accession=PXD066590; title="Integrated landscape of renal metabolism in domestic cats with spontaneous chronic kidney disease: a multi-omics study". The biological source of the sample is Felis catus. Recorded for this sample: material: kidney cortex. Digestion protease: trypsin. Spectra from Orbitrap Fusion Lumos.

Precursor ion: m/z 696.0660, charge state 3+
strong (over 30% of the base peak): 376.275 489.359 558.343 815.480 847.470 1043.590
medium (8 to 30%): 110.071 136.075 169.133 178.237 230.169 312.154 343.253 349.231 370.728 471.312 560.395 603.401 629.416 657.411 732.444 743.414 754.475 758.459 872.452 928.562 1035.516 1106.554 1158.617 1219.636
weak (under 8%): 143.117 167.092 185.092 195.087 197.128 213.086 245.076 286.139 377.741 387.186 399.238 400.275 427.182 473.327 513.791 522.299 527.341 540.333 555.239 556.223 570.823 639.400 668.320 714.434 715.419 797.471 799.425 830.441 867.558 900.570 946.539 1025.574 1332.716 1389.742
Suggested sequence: (tmt)-LGASVTGIDPVDENIK(tmt) (0.99)
Chemical formula: C86[13C]8H158N20[15N]2O30 | Calculated mass: 2085.1723 Da | Precursor error: +1.8 ppm | Share of listed intensity explained: 73% | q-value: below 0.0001 | Protein's organism: Felis catus
Matched peaks:
169.133 int. PV-CO
185.092 int. DP-CO
197.128 int. PV
213.086 int. DP
230.169 intact tag
245.076 int. DE
286.139 int. GID
312.154 int. DPV
343.253 b1
376.275 y1
387.186 int. TGID
400.275 b2
427.182 int. DPVD
471.312 b3
489.359 y2
522.299 y7++
540.333 b4-H2O
555.239 int. PVDEN
558.343 b4
603.401 y3
629.416 a5
639.400 b5-H2O
657.411 b5
668.320 int. PVDENI
714.434 y4-H2O
715.419 y4-NH3
732.444 y4
758.459 b6
797.471 b7-H2O
815.480 b7
830.441 y5-NH3
847.470 y5
900.570 a8
928.562 b8
946.539 y6
1025.574 b9-H2O
1043.590 b9
1158.617 y8